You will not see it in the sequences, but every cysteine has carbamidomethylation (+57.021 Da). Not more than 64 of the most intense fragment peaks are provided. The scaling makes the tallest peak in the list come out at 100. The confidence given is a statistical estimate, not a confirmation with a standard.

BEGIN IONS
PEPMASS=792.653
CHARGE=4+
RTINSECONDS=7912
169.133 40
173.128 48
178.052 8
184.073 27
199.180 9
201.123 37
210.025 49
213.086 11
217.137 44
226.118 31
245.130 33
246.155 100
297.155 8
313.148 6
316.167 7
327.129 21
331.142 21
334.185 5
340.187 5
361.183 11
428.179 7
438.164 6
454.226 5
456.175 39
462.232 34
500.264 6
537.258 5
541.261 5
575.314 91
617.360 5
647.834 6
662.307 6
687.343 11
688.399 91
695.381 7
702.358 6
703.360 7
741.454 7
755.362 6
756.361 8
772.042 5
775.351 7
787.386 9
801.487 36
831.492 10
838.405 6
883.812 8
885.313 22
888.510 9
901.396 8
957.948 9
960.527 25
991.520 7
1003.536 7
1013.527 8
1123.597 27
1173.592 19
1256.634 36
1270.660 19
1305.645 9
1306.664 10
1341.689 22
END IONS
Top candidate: KIGLSELFDSTNLCGLYPDNELLLTDAR [highly likely]
Bonds covered: 11 of 27
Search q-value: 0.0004
Species: Salmo salar
Peak labels:
- 246.155: y2
- 327.129: int(PDN)
- 331.142: int(LCG)
- 361.183: y3
- 456.175: int(PDNE)
- 462.232: y4
- 575.314: y5
- 688.399: y6
- 741.454: b7
- 801.487: y7
- 888.510: b8
- 1003.536: b9
- 1173.592: b11-H2O
- 1256.634: y11
- 1305.645: b12
Probably co-isolated: LMAFYETISQAIKA [z=2] - b2 245.130, b3 316.167, y6 617.360, y8 831.492, y10 1123.597, y11 1270.660

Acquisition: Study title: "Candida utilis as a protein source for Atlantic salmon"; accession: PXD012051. Species of origin: Salmo salar. Sample conditions: material: blood plasma. The peptides result from digestion with trypsin. Source instrument: Q Exactive.